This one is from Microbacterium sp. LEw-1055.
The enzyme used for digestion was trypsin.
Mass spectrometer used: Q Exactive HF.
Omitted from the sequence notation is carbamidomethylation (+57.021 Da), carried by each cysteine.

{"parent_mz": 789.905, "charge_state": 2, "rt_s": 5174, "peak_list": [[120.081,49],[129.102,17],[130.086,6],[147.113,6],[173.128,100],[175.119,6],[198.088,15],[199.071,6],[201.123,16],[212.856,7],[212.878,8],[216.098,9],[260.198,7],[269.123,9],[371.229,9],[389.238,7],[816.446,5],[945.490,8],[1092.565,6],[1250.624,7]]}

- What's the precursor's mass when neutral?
  Computed: 1577.795 Da. Method: (m/z − 1.00728) × 2.

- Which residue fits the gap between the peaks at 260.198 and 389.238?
  Gap: 129.040 | Match: glutamate (E) | Residue mass: 129.043

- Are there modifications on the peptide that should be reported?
  The answer is no.

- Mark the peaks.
  147.11 -> y1; 260.20 -> y2; 389.24 -> y3; 816.45 -> y7; 945.49 -> y8; 1092.57 -> y9; 1250.62 -> y11; 201.12 -> b2; 129.10 -> y1-H2O; 130.09 -> y1-NH3; 371.23 -> y3-H2O; 173.13 -> a2; 198.09 -> internal QS-H2O; 216.10 -> internal QS; 120.08 -> imm. F

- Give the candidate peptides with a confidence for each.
  SIQSAFEEANIELK (prob. 99%)